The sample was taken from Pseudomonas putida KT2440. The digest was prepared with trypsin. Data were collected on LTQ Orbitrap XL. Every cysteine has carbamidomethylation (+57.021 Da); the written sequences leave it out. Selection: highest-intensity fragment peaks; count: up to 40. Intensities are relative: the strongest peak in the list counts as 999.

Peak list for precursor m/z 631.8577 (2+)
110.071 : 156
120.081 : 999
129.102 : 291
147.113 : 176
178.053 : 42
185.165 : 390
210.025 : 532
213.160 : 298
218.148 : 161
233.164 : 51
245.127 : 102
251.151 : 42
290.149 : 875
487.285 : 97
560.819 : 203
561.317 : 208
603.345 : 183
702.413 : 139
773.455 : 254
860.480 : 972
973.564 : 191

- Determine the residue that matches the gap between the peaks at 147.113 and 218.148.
  Peak-to-peak difference 71.035; matches alanine (A), residue mass 71.037.

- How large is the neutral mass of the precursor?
  1261.701 Da, i.e. (m/z − 1.00728) × 2.

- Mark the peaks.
  147.113	y1+ +K
218.148	y2+ +A
603.345	y6+
702.413	y7+ +V
773.455	y8+ +A
860.480	y9+ +S
973.564	y10+ +L
487.285	y10++
560.819	y11++ +F
290.149	b3+ +AAF
129.102	y1-H2O+
120.081	imm(F)
561.317	y11++ 13C

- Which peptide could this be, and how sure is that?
  - AAFLSAVAKGEAK (almost certain)